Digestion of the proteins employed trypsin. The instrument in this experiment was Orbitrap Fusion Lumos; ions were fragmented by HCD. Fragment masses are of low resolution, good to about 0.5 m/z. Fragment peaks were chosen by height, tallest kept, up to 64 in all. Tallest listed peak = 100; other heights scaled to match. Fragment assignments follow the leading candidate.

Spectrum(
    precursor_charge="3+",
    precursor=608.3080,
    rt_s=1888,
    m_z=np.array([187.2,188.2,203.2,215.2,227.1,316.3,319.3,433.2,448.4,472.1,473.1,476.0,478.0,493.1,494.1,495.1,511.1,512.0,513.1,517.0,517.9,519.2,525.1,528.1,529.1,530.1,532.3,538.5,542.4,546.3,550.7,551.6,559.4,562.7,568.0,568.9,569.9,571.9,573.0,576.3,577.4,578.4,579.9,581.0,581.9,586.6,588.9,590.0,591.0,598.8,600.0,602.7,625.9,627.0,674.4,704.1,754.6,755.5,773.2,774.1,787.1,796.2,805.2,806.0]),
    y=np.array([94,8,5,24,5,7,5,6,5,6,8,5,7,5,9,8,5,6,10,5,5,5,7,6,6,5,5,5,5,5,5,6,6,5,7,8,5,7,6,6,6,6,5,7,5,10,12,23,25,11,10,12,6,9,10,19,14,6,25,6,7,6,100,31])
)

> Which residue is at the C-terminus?
K, lysine.

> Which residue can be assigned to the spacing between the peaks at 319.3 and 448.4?
Spacing 129.1 -> glutamate (E), residue mass 129.0.

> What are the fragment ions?
805.2 is y14++, 187.2 is a2, 215.2 is b2, 704.1 is y12++, 754.6 is y13++, 602.7 is p-H2O+++, 588.9 is y10++, 674.4 is y6, 316.3 is b3, 448.4 is y4, 319.3 is y3, 532.3 is y9++

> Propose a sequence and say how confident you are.
1. TITTTEIM(ox)NKPEETAK [98%]

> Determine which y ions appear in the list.
y3, y4, y6, y9, y10, y12, y13 and y14.

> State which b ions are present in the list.
b2 and b3.

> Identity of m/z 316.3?
The peak at m/z 316.3 belongs to b3, i.e. the first 3 residues (TIT), charge 1+.